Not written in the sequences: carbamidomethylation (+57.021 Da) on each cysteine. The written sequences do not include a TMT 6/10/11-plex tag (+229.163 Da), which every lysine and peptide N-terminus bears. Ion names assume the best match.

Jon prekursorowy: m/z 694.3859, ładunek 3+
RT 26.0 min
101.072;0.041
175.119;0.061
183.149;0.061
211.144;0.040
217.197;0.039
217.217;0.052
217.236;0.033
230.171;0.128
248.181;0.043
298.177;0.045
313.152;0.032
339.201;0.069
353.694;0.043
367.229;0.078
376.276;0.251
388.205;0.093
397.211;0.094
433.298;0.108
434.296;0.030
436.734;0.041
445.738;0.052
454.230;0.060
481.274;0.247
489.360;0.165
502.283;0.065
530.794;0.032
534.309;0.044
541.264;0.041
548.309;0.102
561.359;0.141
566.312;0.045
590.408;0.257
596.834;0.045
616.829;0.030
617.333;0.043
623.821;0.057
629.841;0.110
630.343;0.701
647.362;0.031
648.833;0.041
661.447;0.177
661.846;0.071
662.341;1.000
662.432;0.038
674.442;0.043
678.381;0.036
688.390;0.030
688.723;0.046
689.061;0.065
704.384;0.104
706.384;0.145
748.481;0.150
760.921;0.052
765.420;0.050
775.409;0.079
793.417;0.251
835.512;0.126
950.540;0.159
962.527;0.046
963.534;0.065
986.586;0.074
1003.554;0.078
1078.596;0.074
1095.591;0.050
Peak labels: 376.28 [y1 +K], 489.36 [y2 +L], 590.41 [y3 +T], 661.45 [y4 +A], 748.48 [y5 +S], 835.51 [y6 +S], 950.54 [y7 +D], 1078.60 [y8 +Q], 688.39 [y11++ +SPL], 367.23 [b1 +H], 481.27 [b2 +N], 706.38 [b4 +PQ], 353.69 [b4++], 793.42 [b5 +S], 397.21 [b5++], 445.74 [b6++ +P], 1003.55 [b7 +L], 502.28 [b7++], 566.31 [b8++ +Q], 623.82 [b9++ +D], 530.79 [y8-H2O++], 775.41 [b5-H2O], 388.21 [b5-H2O++], 436.73 [b6-H2O++], 765.42 [a5], 183.15 [int PL-CO], 211.14 [int PL], 298.18 [int SPL], 313.15 [int PQS], 339.20 [int PLQ], 454.23 [int PLQD], 541.26 [int PLQDS], 101.07 [immonium Q], 230.17 [whole tag]
Top hit: HNPQSPLQDSSATLK
Probability correct: 99%
Modified residues: only the fixed ones; Monoisotopic mass: 2080.1319 Da; Precursor mass error: +1.9 ppm; Intensity explained: 50%; Cleavages seen: 13 of 14; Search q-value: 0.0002; Source protein: Protein deacetylase HDAC6 (Hdac6, A0A8I6GM68); Observed mass: 2080.136 Da

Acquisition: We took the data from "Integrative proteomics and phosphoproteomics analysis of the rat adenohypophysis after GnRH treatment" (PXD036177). This one is from Rattus norvegicus. The sample: material: adenohypophysis; multiplexed conditions: negative control and GnRH (gonadorelin) treated. The protease here was trypsin. Spectra were acquired by HCD fragmentation; the instrument was Q Exactive HF.